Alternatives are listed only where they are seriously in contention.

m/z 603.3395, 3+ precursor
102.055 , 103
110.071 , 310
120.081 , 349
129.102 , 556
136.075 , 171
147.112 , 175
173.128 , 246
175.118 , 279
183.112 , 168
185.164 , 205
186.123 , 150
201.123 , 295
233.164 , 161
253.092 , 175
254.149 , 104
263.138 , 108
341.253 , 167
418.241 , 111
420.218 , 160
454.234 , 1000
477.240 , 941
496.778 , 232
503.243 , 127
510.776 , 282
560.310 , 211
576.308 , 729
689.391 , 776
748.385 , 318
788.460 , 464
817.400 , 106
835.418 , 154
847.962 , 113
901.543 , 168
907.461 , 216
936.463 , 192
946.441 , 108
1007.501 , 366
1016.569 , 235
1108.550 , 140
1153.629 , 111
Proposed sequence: LGKNEIHDIVLVGGSTR (confidence 0.99)
Chemical formula: C78H134N24O25
Precursor error: +0.8 ppm
Matched intensity: 59%
Residues the ladder does not order: G2-I6, G14-T16
Assigned peaks:
Imm-E 102.055
Imm-H 110.071
y(1) 175.118
int GK 186.123
int HD 253.092
b(5)-NH3++ 263.138
y(4) 420.218
b(8)++ 454.234
y(5) 477.240
b(9)++ 510.776
b(10)++ 560.310
y(6) 576.308
y(7) 689.391
y(8) 788.460
y(16)++ 847.962
y(9) 901.543
b(8) 907.461
y(10) 1016.569
y(11) 1153.629

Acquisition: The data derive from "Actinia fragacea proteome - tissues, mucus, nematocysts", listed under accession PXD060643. Species: Actinia fragacea. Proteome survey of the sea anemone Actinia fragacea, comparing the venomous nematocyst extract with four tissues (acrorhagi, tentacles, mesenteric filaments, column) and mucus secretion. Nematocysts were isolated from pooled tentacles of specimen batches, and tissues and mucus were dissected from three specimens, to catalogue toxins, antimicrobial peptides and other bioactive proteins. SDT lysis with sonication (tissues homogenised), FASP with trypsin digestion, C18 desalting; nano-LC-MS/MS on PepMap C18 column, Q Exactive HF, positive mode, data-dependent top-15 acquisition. Sample details: material: nematocysts; extract: SDT buffer protein extract, trypsin digest. Digestion: trypsin. The instrument was Q Exactive HF.